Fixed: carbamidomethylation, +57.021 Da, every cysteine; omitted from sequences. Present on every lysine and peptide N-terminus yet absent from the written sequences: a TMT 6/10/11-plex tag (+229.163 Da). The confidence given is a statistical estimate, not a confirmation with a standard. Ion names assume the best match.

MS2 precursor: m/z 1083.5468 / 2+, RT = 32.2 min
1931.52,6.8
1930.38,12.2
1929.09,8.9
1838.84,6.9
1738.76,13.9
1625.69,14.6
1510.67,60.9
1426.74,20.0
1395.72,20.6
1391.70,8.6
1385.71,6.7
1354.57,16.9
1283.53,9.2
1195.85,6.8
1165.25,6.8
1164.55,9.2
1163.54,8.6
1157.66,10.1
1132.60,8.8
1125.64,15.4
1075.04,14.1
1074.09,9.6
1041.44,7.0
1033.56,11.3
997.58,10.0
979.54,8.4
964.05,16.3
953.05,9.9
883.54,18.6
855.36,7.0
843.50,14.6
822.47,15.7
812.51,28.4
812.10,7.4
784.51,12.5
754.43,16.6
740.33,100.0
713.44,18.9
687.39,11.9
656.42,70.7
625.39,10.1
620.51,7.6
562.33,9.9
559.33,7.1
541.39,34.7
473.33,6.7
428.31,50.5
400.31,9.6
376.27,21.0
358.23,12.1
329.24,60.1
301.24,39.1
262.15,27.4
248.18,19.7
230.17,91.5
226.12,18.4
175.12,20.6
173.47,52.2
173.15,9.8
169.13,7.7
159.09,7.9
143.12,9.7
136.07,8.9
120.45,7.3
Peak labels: 175.12 = y1, 262.15 = y2, 740.33 = y5, 855.36 = y6, 1041.44 = y7, 1283.53 = y9, 1354.57 = y10, 1510.67 = y12, 1625.69 = y13, 329.24 = b1, 428.31 = b2, 541.39 = b3, 656.42 = b4, 713.44 = b5, 812.51 = b6, 883.54 = b7, 997.58 = b8, 1125.64 = b9, 1426.74 = b11, 301.24 = a1, 400.31 = a2, 784.51 = a6, 1075.04 = prec-NH3++, 136.07 = immonium Y, 159.09 = immonium W, 230.17 = cleaved tag
Likeliest peptide: VVIDGVANQWDWYESR
Assignment confidence: very strong
Matched intensity: 63%
Bonds covered: 13 of 15
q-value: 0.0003
Protein match: Peptidase S33 tripeptidyl aminopeptidase-like C-terminal domain-containing protein (CTHT_0019240, G0S310)
Residues: 250-265
Taxon: Chaetomium thermophilum

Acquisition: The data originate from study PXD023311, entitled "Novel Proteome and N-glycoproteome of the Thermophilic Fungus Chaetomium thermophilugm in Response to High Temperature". The sample originates from Thermochaetoides thermophila. Recorded for this sample: strain: CGMCC 3.17990; material: mycelium; medium: CCM medium; time: 3 days growth; temperature: 30, 50 and 55 °C mixed in one TMT set; fraction: 1. Protein cleavage by trypsin. Recorded with HCD fragmentation (instrument: Q Exactive Plus).